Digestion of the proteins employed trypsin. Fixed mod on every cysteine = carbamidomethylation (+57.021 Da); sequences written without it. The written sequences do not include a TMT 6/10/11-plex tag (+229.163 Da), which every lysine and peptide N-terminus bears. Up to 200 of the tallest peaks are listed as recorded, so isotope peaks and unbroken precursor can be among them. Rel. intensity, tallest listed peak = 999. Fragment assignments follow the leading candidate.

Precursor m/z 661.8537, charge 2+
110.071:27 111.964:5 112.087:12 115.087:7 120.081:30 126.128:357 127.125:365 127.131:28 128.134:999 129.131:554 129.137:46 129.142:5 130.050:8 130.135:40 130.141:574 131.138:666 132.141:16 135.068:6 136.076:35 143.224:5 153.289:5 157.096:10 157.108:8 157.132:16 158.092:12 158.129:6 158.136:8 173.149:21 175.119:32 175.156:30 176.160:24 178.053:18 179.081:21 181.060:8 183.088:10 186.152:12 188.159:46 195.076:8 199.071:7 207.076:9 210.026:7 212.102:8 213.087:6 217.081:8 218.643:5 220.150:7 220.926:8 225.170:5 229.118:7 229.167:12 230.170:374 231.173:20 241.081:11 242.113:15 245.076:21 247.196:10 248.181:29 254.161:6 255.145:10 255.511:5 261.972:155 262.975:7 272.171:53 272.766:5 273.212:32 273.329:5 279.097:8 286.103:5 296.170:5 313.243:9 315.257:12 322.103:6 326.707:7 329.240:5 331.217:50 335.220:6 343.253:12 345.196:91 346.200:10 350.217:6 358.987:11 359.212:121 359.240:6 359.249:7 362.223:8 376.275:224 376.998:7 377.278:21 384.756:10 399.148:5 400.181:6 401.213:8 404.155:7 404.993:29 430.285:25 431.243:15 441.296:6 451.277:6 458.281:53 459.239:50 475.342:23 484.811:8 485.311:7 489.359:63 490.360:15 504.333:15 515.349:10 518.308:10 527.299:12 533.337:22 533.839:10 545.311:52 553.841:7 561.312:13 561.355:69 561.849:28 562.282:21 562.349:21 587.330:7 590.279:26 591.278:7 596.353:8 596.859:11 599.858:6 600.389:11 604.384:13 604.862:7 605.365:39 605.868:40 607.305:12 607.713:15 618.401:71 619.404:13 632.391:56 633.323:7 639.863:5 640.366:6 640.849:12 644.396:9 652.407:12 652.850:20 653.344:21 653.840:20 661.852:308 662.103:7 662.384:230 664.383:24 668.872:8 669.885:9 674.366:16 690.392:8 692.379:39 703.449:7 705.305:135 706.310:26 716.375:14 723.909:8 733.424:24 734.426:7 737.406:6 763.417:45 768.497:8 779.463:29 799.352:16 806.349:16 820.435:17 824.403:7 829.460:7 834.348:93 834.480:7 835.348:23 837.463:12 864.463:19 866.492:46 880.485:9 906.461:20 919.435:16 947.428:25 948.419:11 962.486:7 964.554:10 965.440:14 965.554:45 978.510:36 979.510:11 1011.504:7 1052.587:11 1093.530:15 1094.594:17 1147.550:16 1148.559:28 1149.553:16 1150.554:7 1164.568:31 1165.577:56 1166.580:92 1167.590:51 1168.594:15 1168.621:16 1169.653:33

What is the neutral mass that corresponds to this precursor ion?
Neutral mass = 2 × (m/z − 1.00728) = 1321.693 Da.

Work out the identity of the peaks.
[(126.128, "reporter ion"), (127.125, "reporter ion"), (127.131, "reporter ion"), (128.134, "reporter ion"), (129.131, "reporter ion"), (129.137, "reporter ion"), (129.142, "reporter ion"), (130.135, "reporter ion"), (130.141, "reporter ion"), (131.138, "reporter ion"), (132.141, "reporter ion isotope"), (230.170, "tag ion"), (231.173, "tag ion isotope"), (345.196, "b1"), (346.200, "b1 isotope"), (359.249, "y1-NH3"), (376.275, "y1"), (377.278, "y1 isotope"), (431.243, "a2"), (459.239, "b2"), (489.359, "y2"), (490.360, "y2 isotope"), (562.282, "a3"), (590.279, "b3"), (591.278, "b3 isotope"), (600.389, "y3-H2O"), (618.401, "y3"), (619.404, "y3 isotope"), (652.850, "precursor-H2O++"), (653.344, "precursor-NH3++"), (653.840, "precursor-NH3++ isotope"), (661.852, "precursor++"), (705.305, "b4"), (706.310, "b4 isotope"), (733.424, "y4"), (734.426, "y4 isotope"), (806.349, "a5"), (834.348, "b5"), (835.348, "b5 isotope"), (864.463, "y5"), (919.435, "a6"), (947.428, "b6"), (978.510, "y6"), (979.510, "y6 isotope")]

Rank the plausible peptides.
DNMDELK (99%)
Probable co-eluting peptide: EVSFAGQK (2+), giving b2 458.281, y2 504.333, b3 545.311, y3 561.355, y4 632.391, b4 692.379, b5 763.417, y5 779.463, b6 820.435, y6 866.492, y7 965.554